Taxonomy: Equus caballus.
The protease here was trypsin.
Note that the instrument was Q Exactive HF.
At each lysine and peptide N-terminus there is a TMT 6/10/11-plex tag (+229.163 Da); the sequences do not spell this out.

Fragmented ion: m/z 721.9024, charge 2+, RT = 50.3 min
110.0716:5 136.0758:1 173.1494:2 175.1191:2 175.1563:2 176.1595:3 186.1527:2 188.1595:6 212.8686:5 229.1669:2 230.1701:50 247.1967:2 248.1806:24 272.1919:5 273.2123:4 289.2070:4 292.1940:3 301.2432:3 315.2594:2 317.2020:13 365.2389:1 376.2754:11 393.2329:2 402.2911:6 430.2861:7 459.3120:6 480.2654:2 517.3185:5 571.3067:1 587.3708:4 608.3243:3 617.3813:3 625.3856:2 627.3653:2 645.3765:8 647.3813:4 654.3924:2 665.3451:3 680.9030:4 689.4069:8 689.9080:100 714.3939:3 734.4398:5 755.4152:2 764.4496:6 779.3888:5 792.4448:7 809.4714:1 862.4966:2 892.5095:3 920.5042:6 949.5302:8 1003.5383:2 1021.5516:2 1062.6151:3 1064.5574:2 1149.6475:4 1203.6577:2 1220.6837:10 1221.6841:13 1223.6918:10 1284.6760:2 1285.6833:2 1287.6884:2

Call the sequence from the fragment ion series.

With a charge of 2+, the precursor at m/z 721.9024 amounts to 1441.790 Da as a neutral molecule.

Reading the b ions from the N-terminus, with a proton (1.007) as the start:
b1 317.2020: +316.1947 = S with the terminal +229.16
b2 430.2861: +113.0841 = L/I
b3 517.3185: +87.0324 = S
b4 645.3765: +128.0580 = Q
b5 792.4448: +147.0683 = F
b6 920.5042: +128.0594 = Q
Subtract the last b ion from the whole peptide (MH+, less water): 504.28 = a gap (could be K(+229.16) + M(+15.99), in either order)

Result: SLSQFQ(504.28 Da), incomplete where a mass is shown. L stands for leucine or isoleucine, which have the same mass.

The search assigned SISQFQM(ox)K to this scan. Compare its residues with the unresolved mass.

M(ox)K(tmt) weighs 504.293, for the gap of 504.28.
Total: 1441.800 Da calculated, 1441.790 Da from the precursor.

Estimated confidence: firm, 99%
Interpreted peaks: 689.9080 (parent-CH4SO++), 230.1701 (cleaved tag), 317.2020 (b1), 376.2754 (y1), 645.3765 (b4), 949.5302 (y6-CH4SO), 430.2861 (b2), 792.4448 (b5), 459.3120 (y2-CH4SO), 764.4496 (a5), 920.5042 (b6), 402.2911 (a2), 734.4398 (y4-CH4SO), 517.3185 (b3), 587.3708 (y3-CH4SO), 289.2070 (a1), 892.5095 (a6), 1062.6151 (y7-CH4SO), 617.3813 (a4), 862.4966 (y5-CH4SO), 1003.5383 (b7-CH4SO), 627.3653 (b4-H2O)